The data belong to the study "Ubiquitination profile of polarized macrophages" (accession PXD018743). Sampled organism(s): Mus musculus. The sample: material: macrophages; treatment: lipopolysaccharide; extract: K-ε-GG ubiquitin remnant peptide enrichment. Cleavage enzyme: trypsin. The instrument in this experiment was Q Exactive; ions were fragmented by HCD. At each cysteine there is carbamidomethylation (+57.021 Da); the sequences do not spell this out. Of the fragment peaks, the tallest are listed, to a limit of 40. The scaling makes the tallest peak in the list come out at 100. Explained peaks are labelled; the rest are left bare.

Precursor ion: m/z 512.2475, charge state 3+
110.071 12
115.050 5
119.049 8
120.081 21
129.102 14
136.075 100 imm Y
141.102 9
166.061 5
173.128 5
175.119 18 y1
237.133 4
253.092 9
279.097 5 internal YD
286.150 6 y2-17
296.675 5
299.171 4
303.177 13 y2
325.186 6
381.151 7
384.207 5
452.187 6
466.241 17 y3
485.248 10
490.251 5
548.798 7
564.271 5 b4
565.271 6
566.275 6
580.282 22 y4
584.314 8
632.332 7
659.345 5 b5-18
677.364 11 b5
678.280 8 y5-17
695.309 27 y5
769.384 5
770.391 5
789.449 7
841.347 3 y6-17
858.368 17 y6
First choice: YGK(+114.04)TLYDNYQR
Probability correct: 0.99
Modifications: a diglycine remnant of ubiquitin on K3
Formula: C68H99N19O22
Monoisotopic mass: 1533.7212 Da
Precursor error: -0.3 ppm
Backbone bonds with an ion: 7 of 10
Protein's organism: Mus musculus
Order not shown by the fragments: Y1-T4